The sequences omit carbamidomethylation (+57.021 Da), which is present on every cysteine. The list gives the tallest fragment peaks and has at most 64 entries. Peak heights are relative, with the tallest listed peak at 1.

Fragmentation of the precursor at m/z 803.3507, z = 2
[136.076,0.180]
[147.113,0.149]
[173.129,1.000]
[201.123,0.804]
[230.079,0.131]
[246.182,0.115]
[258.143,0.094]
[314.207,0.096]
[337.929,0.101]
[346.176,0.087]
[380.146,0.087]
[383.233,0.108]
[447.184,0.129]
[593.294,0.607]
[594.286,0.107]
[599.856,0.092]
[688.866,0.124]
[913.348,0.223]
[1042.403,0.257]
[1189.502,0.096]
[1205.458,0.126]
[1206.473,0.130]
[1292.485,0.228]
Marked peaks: 136.076: imm Y | 147.113: y1 | 173.129: a2 | 201.123: b2 | 258.143: y2-18 | 314.207: b3 | 380.146: internal-SYE | 383.233: b4-18 | 447.184: internal-PGYE | 593.294: y5 | 913.348: y7 | 1042.403: y8 | 1205.458: y9 | 1292.485: y10
Putative IDs:
* TVISYECCPGYEK	0.99
PTMs: only the fixed ones; Molecular formula: C69H104N16O24S2; Precursor mass error: +1.1 ppm; Bonds covered: 7 of 12; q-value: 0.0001; From protein: Transforming growth factor-beta-induced protein ig-h3 (TGFBI, Q15582); Protein positions: 78-90; Organism: Homo sapiens; Measured neutral mass: 1604.687 Da; Termini: one end was not made by the enzyme

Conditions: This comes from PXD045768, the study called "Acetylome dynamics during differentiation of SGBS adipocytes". The specimen is from Homo sapiens. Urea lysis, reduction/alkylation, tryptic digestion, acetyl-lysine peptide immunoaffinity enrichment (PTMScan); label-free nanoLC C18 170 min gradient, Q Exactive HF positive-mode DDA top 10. Experimental condition: strain: SGBS; material: differentiating adipocytes (cells); treatment: adipogenic differentiation; extract: acetyl-lysine immunoaffinity enriched peptides. Proteolysis was carried out with trypsin. Instrument of acquisition: Q Exactive HF.